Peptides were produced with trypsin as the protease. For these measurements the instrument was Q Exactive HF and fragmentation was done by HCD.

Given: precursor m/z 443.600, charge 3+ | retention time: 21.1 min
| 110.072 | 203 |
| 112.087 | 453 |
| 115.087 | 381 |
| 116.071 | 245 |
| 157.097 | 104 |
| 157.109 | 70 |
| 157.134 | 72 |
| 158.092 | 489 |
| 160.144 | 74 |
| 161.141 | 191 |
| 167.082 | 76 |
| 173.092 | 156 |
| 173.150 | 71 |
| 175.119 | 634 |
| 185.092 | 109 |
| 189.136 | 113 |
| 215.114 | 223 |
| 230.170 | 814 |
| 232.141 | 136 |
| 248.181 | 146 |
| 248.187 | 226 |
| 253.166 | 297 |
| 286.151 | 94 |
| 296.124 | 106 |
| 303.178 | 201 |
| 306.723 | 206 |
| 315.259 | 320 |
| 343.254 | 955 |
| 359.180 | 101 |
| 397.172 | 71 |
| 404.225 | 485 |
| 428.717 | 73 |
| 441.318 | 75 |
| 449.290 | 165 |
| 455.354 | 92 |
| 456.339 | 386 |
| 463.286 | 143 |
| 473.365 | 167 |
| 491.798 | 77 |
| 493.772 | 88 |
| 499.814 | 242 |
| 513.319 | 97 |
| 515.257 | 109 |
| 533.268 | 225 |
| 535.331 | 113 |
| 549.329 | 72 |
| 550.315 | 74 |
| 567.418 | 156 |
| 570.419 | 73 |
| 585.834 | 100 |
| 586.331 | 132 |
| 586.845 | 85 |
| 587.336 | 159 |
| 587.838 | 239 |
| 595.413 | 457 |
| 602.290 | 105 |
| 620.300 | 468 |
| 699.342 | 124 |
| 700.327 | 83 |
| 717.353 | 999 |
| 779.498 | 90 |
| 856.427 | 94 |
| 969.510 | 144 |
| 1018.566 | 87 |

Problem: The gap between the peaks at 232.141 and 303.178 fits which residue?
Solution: The gap equals 71.037 and corresponds to alanine (A), which has a residue mass of 71.037.

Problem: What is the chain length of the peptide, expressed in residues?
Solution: Length: 10 residues.

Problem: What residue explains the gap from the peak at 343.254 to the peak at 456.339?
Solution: The gap amounts to 113.085; the matching residue is leucine or isoleucine (L/I) at residue mass 113.084.

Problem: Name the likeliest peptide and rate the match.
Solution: (tmt)-IIRPSETAGR
Assignment confidence: 0.99

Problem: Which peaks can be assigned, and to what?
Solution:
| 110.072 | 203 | unknown
| 112.087 | 453 | imm. R-NH3
| 115.087 | 381 | unknown
| 116.071 | 245 | unknown
| 157.097 | 104 | int PS-CO
| 157.109 | 70 | y1-H2O
| 157.134 | 72 | unknown
| 158.092 | 489 | y1-NH3
| 160.144 | 74 | unknown
| 161.141 | 191 | unknown
| 167.082 | 76 | int PS-H2O
| 173.092 | 156 | int TA
| 173.150 | 71 | unknown
| 175.119 | 634 | y1
| 185.092 | 109 | int PS
| 189.136 | 113 | unknown
| 215.114 | 223 | y2-NH3
| 230.170 | 814 | cleaved tag
| 232.141 | 136 | y2
| 248.181 | 146 | unknown
| 248.187 | 226 | unknown
| 253.166 | 297 | unknown
| 286.151 | 94 | y3-NH3
| 296.124 | 106 | unknown
| 303.178 | 201 | y3
| 306.723 | 206 | b3++
| 315.259 | 320 | a1
| 343.254 | 955 | b1
| 359.180 | 101 | y7++
| 397.172 | 71 | unknown
| 404.225 | 485 | y4
| 428.717 | 73 | y8-NH3++
| 441.318 | 75 | unknown
| 449.290 | 165 | unknown
| 455.354 | 92 | unknown
| 456.339 | 386 | b2
| 463.286 | 143 | b6++
| 473.365 | 167 | unknown
| 491.798 | 77 | unknown
| 493.772 | 88 | y9++
| 499.814 | 242 | unknown
| 513.319 | 97 | unknown
| 515.257 | 109 | y5-H2O
| 533.268 | 225 | y5
| 535.331 | 113 | unknown
| 549.329 | 72 | b8++
| 550.315 | 74 | unknown
| 567.418 | 156 | unknown
| 570.419 | 73 | unknown
| 585.834 | 100 | unknown
| 586.331 | 132 | unknown
| 586.845 | 85 | unknown
| 587.336 | 159 | unknown
| 587.838 | 239 | unknown
| 595.413 | 457 | b3-NH3
| 602.290 | 105 | y6-H2O
| 620.300 | 468 | y6
| 699.342 | 124 | y7-H2O
| 700.327 | 83 | y7-NH3
| 717.353 | 999 | y7
| 779.498 | 90 | b5-NH3
| 856.427 | 94 | y8-NH3
| 969.510 | 144 | y9-NH3
| 1018.566 | 87 | unknown

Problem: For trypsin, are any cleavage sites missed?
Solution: Missed cleavages: none.

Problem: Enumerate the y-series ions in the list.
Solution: y1, y2, y3, y4, y5, y6, y7 and y9.